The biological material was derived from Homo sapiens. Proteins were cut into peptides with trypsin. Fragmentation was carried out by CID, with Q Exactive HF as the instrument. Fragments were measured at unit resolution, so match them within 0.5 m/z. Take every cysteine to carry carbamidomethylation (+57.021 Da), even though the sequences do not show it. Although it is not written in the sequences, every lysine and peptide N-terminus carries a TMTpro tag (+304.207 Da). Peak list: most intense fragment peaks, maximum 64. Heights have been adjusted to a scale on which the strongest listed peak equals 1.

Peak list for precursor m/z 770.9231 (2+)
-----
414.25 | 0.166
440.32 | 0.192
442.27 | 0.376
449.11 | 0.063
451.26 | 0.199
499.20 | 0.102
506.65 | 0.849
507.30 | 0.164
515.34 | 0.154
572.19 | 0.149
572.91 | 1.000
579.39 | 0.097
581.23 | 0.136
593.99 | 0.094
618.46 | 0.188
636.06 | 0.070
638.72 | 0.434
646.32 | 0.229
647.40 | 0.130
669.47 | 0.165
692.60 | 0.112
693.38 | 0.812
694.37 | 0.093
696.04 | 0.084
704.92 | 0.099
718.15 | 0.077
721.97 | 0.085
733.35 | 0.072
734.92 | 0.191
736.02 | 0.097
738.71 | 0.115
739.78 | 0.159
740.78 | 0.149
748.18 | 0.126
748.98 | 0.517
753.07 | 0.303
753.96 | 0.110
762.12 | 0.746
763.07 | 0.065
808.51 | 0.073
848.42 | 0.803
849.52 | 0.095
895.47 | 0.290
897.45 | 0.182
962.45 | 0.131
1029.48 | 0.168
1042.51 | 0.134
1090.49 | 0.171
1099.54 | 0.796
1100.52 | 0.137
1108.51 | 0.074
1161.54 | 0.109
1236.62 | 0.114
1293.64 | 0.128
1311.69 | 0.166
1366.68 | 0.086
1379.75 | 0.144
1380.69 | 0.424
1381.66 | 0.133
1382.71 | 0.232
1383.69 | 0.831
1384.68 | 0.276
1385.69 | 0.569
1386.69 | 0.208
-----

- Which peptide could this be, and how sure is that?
  HGFSDNQK
Certainty: 99%
Also possible: -

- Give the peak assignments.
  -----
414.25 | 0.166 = a1
440.32 | 0.192 = ?
442.27 | 0.376 = b1
449.11 | 0.063 = ?
451.26 | 0.199 = y1
499.20 | 0.102 = b2
506.65 | 0.849 = ?
507.30 | 0.164 = ?
515.34 | 0.154 = ?
572.19 | 0.149 = ?
572.91 | 1.000 = ?
579.39 | 0.097 = y2
581.23 | 0.136 = ?
593.99 | 0.094 = ?
618.46 | 0.188 = a3
636.06 | 0.070 = ?
638.72 | 0.434 = ?
646.32 | 0.229 = b3
647.40 | 0.130 = ?
669.47 | 0.165 = ?
692.60 | 0.112 = ?
693.38 | 0.812 = y3
694.37 | 0.093 = y3 13C
696.04 | 0.084 = ?
704.92 | 0.099 = ?
718.15 | 0.077 = ?
721.97 | 0.085 = ?
733.35 | 0.072 = b4
734.92 | 0.191 = ?
736.02 | 0.097 = ?
738.71 | 0.115 = ?
739.78 | 0.159 = ?
740.78 | 0.149 = ?
748.18 | 0.126 = ?
748.98 | 0.517 = ?
753.07 | 0.303 = ?
753.96 | 0.110 = ?
762.12 | 0.746 = precursor-H2O²⁺
763.07 | 0.065 = ?
808.51 | 0.073 = y4
848.42 | 0.803 = b5
849.52 | 0.095 = b5 13C
895.47 | 0.290 = y5
897.45 | 0.182 = ?
962.45 | 0.131 = b6
1029.48 | 0.168 = ?
1042.51 | 0.134 = y6
1090.49 | 0.171 = b7
1099.54 | 0.796 = y7
1100.52 | 0.137 = y7 13C
1108.51 | 0.074 = ?
1161.54 | 0.109 = ?
1236.62 | 0.114 = ?
1293.64 | 0.128 = ?
1311.69 | 0.166 = ?
1366.68 | 0.086 = ?
1379.75 | 0.144 = ?
1380.69 | 0.424 = ?
1381.66 | 0.133 = ?
1382.71 | 0.232 = ?
1383.69 | 0.831 = ?
1384.68 | 0.276 = ?
1385.69 | 0.569 = ?
1386.69 | 0.208 = ?
-----

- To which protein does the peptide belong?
  PEST proteolytic signal-containing nuclear protein (PCNP, Q8WW12), residues 153 to 160.

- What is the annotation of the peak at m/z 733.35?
  m/z: 733.35 | Ion: b4 | Description: the first 4 residues (HGFS), charge 1+

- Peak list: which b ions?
  b1, b2, b3, b4, b5, b6 and b7.